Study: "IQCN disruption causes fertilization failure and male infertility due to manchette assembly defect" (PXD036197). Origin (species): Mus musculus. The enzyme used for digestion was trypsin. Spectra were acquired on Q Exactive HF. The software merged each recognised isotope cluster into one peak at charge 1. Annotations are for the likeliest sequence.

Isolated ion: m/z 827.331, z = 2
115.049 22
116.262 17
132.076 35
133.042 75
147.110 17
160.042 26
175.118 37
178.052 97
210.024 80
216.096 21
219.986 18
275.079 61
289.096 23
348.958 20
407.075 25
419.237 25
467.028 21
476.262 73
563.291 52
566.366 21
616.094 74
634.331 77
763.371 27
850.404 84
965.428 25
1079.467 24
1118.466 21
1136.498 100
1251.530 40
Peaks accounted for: 175.118: y1 +R, 419.237: y3 +PF, 476.262: y4 +G, 563.291: y5 +S, 634.331: y6 +A, 763.371: y7 +E, 850.404: y8 +S, 965.428: y9 +D, 1079.467: y10 +N, 1136.498: y11 +G, 1251.530: y12 +D, 115.049: b2 +GG, 275.079: b3 +C[Carbamidomethyl], 1118.466: y11-H2O, 216.096: internal ASG, 289.096: internal C[Carbamidomethyl]Q, 133.042: imm(C(cam))
Peptide: GGC[Carbamidomethyl]QDGNDSEASGPFR 0.99
Mods: carbamidomethylation on C3
Elemental formula: C64H96N22O28S
Calculated mass: 1652.6485 Da
Explained intensity: 64%
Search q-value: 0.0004
Organism: Mus musculus
Measured neutral mass: 1652.647 Da